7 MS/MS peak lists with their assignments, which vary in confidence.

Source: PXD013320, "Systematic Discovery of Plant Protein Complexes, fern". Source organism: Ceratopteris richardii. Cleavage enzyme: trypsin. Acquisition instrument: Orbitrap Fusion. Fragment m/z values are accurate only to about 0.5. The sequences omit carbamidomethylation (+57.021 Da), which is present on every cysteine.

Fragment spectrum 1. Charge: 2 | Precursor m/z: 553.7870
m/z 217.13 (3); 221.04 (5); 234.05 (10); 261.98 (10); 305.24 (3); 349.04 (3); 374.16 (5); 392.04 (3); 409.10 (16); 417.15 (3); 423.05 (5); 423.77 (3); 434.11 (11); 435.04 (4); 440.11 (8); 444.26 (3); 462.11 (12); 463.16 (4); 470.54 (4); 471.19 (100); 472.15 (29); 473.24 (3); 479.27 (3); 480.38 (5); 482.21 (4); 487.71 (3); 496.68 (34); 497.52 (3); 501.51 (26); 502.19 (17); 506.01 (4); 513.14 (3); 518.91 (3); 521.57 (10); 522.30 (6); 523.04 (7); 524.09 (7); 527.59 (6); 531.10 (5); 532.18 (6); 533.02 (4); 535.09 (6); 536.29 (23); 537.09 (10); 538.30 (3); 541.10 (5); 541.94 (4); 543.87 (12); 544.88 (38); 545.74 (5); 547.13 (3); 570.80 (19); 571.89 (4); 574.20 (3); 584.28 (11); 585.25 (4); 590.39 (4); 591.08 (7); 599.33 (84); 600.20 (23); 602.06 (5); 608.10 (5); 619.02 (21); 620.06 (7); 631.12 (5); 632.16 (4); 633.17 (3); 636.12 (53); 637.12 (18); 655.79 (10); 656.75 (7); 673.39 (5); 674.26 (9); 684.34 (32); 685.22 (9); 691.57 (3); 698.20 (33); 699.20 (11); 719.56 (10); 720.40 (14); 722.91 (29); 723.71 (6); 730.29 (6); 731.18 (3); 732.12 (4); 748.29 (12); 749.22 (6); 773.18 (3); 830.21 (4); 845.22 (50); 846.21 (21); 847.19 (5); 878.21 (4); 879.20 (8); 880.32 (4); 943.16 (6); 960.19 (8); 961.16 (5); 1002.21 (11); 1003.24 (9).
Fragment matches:
  374.16 y3 +NIK
  471.19 y4 +P
  584.28 y5 +L
  698.20 y6 +N
  845.22 y7 +M[Oxidation]
  496.68 y8^2 +F
  261.98 b2 +NF
  409.10 b3 +M[Oxidation]
  523.04 b4 +N
  636.12 b5 +L
  392.04 b3-17
  506.01 b4-17
  619.02 b5-17
  830.21 b7-17
  234.05 a2
  544.88 parent-18^2
  472.15 y4+i
  585.25 y5+i
  620.06 b5-17+i
  637.12 b5+i
  699.20 y6+i
  846.21 y7+i
Proposed sequence: NFM[Oxidation]NLPNIK - 0.99
Bonds covered: 6 of 8
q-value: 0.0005
Order taken from the database: N7-K9

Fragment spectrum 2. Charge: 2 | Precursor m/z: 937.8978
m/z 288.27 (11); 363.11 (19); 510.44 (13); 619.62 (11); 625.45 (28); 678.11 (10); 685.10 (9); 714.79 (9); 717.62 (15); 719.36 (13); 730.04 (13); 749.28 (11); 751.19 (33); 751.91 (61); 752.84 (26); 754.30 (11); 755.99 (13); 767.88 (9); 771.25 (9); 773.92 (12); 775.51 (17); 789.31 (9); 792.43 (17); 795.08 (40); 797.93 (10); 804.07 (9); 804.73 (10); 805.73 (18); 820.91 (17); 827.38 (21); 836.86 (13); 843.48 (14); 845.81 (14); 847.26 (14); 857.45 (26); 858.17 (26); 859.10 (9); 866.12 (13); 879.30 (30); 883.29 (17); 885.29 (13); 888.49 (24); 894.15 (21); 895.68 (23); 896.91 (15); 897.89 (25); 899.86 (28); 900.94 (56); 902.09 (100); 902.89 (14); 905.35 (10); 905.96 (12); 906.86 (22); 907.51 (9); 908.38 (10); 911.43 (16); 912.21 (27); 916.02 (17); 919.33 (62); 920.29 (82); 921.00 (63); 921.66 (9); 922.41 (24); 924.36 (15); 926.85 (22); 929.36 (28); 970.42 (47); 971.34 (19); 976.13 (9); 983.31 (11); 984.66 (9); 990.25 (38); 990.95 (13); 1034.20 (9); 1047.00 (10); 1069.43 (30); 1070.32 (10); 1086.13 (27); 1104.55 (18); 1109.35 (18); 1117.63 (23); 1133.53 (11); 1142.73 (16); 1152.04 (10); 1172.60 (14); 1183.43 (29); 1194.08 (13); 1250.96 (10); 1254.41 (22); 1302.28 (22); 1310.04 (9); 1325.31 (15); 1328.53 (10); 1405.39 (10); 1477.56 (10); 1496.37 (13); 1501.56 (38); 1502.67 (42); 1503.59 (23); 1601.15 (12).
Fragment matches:
  363.11 y3 +STR
  510.44 y4 +F
  625.45 y5 +D
  754.30 y6 +E
  883.29 y7 +E
  970.42 y8 +S
  1069.43 y9 +V
  1501.56 y13
  751.19 y13^2
  795.08 y14^2 +S
  905.35 b9
  789.31 b8-17
  971.34 y8+i
  1070.32 y9+i
  1502.67 y13+i
Proposed sequence: GQTSPMGM[Oxidation]VSEEDFSTR - 0.60; or GQTSPM[Oxidation]GMVSEEDFSTR - 0.40

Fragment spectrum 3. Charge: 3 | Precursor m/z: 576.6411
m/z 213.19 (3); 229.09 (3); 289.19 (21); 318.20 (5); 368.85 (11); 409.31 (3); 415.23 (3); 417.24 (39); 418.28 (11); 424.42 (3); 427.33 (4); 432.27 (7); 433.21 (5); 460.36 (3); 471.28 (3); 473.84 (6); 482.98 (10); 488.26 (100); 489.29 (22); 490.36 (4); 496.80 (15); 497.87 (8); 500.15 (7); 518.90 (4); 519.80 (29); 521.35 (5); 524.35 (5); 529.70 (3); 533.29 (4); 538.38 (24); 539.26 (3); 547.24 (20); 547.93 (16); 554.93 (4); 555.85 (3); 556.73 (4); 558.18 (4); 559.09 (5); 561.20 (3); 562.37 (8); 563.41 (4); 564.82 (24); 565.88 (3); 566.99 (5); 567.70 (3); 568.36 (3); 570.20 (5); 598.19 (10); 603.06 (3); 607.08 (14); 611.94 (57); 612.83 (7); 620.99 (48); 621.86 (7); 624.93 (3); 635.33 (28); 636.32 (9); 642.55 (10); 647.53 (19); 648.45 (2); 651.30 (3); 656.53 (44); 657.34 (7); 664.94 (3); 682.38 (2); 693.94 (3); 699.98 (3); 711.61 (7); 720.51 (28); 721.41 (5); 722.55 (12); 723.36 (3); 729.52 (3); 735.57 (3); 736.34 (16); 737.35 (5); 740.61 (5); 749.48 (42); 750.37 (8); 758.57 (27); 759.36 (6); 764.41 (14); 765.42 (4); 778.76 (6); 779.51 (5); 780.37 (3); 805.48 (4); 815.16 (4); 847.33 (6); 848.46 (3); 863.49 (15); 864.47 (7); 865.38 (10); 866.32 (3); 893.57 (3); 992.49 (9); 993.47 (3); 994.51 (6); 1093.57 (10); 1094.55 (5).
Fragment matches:
  289.19 y3 +GGR
  417.24 y4 +Q
  488.26 y5 +A
  635.33 y6 +F
  736.34 y7 +T
  368.85 y7^2
  865.38 y8 +E
  482.98 y9^2 +V
  758.57 y14^2
  213.19 b2 +VI
  427.33 b4 +VD
  764.41 b7 +HSI
  863.49 b8 +V
  432.27 b8^2
  992.49 b9 +E
  496.80 b9^2
  1093.57 b10 +T
  620.99 b11^2 +F
  656.53 b12^2 +A
  720.51 b13^2 +Q
  642.55 y12-18^2
  538.38 b10-18^2
  611.94 b11-18^2
  647.53 b12-18^2
  547.24 b10^2 or b5-17
  418.28 y4+i
  489.29 y5+i
  636.32 y6+i
  737.35 y7+i
  765.42 b7+i
  864.47 b8+i
  866.32 y8+i
  993.47 b9+i
  1094.55 b10+i
Proposed sequence: VIVDHSIVETFAQGGR - 0.99
Bonds covered: 9 of 15
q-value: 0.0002
Order taken from the database: V1-I2, V3-D4, H5-I7, G14-R16

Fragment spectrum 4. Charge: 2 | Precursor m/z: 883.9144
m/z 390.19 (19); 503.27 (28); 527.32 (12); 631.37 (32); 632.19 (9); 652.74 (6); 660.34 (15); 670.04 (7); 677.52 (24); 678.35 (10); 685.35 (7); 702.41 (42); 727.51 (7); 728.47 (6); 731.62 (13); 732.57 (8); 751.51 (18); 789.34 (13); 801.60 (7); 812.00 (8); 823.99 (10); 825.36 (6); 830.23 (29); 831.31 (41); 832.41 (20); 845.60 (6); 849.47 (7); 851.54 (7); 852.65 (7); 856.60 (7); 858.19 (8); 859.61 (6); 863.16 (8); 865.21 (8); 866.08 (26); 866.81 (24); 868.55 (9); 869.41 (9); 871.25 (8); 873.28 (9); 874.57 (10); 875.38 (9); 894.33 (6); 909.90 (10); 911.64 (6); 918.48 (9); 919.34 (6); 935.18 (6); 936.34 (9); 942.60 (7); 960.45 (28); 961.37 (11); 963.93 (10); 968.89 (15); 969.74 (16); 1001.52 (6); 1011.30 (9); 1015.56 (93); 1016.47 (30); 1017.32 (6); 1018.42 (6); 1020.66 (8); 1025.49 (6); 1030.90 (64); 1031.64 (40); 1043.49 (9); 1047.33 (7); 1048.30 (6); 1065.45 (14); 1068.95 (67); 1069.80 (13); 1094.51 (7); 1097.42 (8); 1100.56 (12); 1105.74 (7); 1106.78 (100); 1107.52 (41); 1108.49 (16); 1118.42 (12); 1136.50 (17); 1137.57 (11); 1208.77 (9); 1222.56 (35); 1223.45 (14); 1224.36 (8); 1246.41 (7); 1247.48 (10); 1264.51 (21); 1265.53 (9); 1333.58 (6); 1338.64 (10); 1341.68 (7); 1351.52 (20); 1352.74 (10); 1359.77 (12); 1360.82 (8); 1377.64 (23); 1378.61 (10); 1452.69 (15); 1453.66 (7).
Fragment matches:
  390.19 y3 +QSR
  503.27 y4 +I
  631.37 y5 +Q
  702.41 y6 +A
  831.31 y7 +E
  960.45 y8 +E
  1107.52 y9 +F
  1222.56 y10 +D
  1351.52 y11 +E
  1452.69 y12 +T
  812.00 y14^2 +GL
  660.34 b7
  936.34 b9 +FE
  1065.45 b10 +E
  1136.50 b11 +A
  1264.51 b12 +Q
  1377.64 b13 +I
  685.35 y6-17
  1333.58 y11-18
  527.32 b6-18
  789.34 b8-18
  1047.33 b10-18
  1118.42 b11-18
  1246.41 b12-18
  1247.48 b12-17
  632.19 y5+i
  832.41 y7+i
  961.37 y8+i
  1048.30 b10-18+i
  1108.49 y9+i
  1137.57 b11+i
  1223.45 y10+i
  1265.53 b12+i
  1378.61 b13+i
  1453.66 y12+i
Proposed sequence: GSGLTEDFEEAQIQSR - 0.99
Bonds covered: 11 of 15
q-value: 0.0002
Order taken from the database: G1-S2, G3-L4, Q14-R16

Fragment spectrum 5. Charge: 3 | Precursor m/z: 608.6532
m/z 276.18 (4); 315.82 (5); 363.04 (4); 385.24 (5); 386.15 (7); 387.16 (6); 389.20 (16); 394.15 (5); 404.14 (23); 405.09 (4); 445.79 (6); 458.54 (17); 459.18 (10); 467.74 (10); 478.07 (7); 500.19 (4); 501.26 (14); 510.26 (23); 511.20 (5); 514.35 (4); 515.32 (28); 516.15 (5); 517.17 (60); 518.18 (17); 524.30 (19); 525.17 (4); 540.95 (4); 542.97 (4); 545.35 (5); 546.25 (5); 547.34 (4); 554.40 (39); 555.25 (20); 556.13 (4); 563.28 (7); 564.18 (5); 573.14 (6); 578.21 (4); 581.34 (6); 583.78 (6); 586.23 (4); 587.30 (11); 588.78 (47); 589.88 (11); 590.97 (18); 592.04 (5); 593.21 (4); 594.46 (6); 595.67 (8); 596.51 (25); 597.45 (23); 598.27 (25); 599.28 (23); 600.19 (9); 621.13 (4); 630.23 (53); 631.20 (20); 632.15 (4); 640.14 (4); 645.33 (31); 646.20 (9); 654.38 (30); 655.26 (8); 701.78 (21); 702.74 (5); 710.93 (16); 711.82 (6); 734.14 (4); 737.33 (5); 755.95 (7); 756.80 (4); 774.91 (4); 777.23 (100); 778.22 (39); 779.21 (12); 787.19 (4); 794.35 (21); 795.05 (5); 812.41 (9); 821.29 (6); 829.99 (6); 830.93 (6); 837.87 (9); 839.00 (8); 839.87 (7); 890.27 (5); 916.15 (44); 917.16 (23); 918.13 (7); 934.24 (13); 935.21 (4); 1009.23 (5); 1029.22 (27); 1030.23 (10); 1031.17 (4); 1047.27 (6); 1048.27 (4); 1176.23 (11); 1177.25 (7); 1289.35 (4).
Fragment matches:
  276.18 y2 +EK
  404.14 y3 +Q
  517.17 y4 +L
  630.23 y5 +L
  777.23 y6 +F
  389.20 y6^2
  445.79 y7^2 +L
  510.26 y8^2 +E
  583.78 y9^2 +M[Oxidation]
  755.95 y12^2 +KES
  812.41 y13^2 +I
  934.24 b8
  467.74 b8^2
  1047.27 b9 +L
  524.30 b9^2
  598.27 b10^2 +F
  654.38 b11^2 +L
  710.93 b12^2 +L
  774.91 b13^2 +Q
  501.26 y8-18^2
  458.54 b8-18^2
  515.32 b9-18^2
  588.78 b10-18^2
  645.33 b11-18^2
  701.78 b12-18^2
  405.09 y3+i
  518.18 y4+i
  631.20 y5+i
  778.22 y6+i
  935.21 b8+i
  1048.27 b9+i
Proposed sequence: EAIKESM[Oxidation]ELFLLQEK - 0.99
Bonds covered: 10 of 14
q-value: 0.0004
Order taken from the database: E1-A2, K4-S6, E14-K15

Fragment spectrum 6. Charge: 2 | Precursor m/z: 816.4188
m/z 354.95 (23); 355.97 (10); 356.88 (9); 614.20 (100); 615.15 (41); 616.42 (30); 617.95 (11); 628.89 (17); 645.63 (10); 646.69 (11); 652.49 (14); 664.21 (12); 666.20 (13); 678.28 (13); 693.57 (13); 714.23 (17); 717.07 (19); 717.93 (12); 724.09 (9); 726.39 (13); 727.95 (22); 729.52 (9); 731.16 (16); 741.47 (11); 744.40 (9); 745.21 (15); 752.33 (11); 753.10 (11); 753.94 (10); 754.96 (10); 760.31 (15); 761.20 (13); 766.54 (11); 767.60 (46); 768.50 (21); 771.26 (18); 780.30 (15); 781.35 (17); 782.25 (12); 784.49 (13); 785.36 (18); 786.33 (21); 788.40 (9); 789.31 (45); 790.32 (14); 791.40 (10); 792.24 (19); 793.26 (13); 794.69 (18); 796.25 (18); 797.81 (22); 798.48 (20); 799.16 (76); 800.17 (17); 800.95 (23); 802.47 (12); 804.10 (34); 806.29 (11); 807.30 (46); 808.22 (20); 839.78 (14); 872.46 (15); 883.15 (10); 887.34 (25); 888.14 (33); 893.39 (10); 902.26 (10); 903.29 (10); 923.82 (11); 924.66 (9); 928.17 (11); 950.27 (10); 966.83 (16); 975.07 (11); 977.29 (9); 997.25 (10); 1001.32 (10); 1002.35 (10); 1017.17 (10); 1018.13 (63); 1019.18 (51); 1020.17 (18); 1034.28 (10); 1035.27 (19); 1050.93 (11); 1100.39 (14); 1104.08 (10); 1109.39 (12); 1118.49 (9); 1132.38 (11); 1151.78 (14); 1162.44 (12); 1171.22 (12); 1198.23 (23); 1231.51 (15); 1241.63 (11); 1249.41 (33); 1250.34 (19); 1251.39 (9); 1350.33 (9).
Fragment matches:
  614.20 y5
  887.34 y8 +ASD
  1034.28 y9 +F
  1249.41 y11 +TN
  745.21 b7
  903.29 b9 +AS
  1018.13 b10 +D
  1001.32 b10-17
  799.16 b8-17 or y7-17
  807.30 parent-18^2
  615.15 y5+i
  1019.18 b10+i
  1250.34 y11+i
Proposed sequence: VPSVTNFASDPEQLK - 0.95
Bonds covered: 5 of 14
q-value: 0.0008
Order taken from the database: V1-V4, T5-N6, A8-S9, P11-K15

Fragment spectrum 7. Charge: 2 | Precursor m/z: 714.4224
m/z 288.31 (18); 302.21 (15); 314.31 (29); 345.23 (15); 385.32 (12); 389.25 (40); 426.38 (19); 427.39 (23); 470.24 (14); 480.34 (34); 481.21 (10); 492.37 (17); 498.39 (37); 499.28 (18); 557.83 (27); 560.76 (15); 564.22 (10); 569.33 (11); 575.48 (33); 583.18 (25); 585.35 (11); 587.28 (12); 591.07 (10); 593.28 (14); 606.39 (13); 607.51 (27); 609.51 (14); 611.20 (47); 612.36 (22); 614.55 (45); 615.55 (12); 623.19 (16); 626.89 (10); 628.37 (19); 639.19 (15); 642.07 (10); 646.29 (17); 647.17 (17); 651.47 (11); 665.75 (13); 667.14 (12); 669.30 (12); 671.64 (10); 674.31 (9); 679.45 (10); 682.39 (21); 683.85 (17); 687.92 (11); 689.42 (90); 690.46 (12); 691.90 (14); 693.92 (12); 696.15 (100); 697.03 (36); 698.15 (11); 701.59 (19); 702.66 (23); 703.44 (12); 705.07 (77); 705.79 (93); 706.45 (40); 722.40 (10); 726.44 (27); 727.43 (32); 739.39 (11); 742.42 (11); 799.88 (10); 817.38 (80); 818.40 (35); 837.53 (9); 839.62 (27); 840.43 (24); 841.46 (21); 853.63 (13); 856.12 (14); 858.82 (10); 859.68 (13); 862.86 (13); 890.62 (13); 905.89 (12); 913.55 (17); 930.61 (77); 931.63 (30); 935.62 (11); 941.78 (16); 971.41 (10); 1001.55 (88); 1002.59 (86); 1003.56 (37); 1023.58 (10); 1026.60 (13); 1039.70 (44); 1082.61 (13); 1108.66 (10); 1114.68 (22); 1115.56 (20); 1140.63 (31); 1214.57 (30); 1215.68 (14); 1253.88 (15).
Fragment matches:
  288.31 y2 +LR
  389.25 y3 +T
  575.48 y4 +W
  689.42 y5 +N
  817.38 y6 +Q
  930.61 y7 +L
  1001.55 y8 +A
  1114.68 y9 +I
  614.55 y10^2 +L
  314.31 b3 +SLL
  427.39 b4 +I
  498.39 b5 +A
  739.39 b7 +LQ
  853.63 b8 +N
  1039.70 b9 +W
  1140.63 b10 +T
  1253.88 b11 +L
  480.34 b5-18
  722.40 b7-17
  705.79 parent-18^2
  481.21 b5-18+i
  690.46 y5+i
  818.40 y6+i
  931.63 y7+i
  1115.56 y9+i
Proposed sequence: SLLIALQNWTLR - 0.99
Bonds covered: 10 of 11
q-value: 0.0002
Order taken from the database: S1-L2